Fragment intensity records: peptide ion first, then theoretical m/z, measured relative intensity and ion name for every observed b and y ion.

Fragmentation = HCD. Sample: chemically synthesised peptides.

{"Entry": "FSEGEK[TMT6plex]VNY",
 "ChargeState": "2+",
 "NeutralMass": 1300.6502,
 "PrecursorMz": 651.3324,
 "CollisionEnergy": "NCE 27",
 "masses": [182.081,235.108,296.124,421.172,454.240,503.774,534.282,560.795,577.798,752.450,881.493,907.472,938.514,1006.541,1067.557,1120.584,1154.589],
 "heights": [10.0,24.0,37.0,6.0,15.0,14.0,12.0,33.0,8.0,45.0,19.0,54.0,100.0,66.0,47.0,6.0,23.0],
 "assignment": ["y1","b2","y2","b4","b6^2","b7^2","y7^2","b8^2","y8^2","y4","y5","b6","y6","b7","y7","b8","y8"]}

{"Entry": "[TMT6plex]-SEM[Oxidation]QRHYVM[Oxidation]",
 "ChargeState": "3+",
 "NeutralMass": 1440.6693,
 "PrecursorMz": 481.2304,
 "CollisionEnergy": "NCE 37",
 "masses": [166.053,265.122,317.202,439.224,446.245,507.753,589.285,638.819,721.345,877.440],
 "heights": [100.0,14.0,7.0,62.0,31.0,95.0,45.0,8.0,14.0,15.0],
 "assignment": ["y1","y2","b1","b5^2","b2","b6^2","b7^2","b8^2","y5","b5"]}

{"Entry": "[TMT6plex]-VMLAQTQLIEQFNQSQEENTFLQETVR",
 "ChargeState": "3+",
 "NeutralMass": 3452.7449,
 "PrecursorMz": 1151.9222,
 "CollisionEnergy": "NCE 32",
 "masses": [175.119,274.187,329.239,375.235,460.279,504.278,573.363,632.336,644.400,745.420,772.459,873.507,892.489,993.536,1001.565,1107.579,1114.649,1227.733,1236.622,1356.776,1365.664,1484.834,1493.723,1580.755],
 "heights": [50.6,22.8,35.4,72.2,20.3,70.9,51.9,97.5,53.2,91.2,92.4,46.8,44.3,40.5,92.4,46.8,100.0,82.3,39.2,30.4,29.1,15.2,13.9,21.5],
 "assignment": ["y1","y2","b1","y3","b2","y4","b3","y5","b4","y6","b5","b6","y7","y8","b7","y9","b8","b9","y10","b10","y11","b11","y12","y13"]}

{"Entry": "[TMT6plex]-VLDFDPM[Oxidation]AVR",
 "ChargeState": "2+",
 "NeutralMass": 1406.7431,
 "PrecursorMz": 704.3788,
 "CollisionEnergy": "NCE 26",
 "masses": [175.119,329.239,442.323,557.350,589.313,819.445,851.408,966.435,1079.519,1134.570,1233.639],
 "heights": [4.0,8.0,3.0,15.0,72.0,100.0,7.0,2.0,4.0,1.0,2.0],
 "assignment": ["y1","b1","b2","b3","y5","b5","y7","y8","y9","b8","b9"]}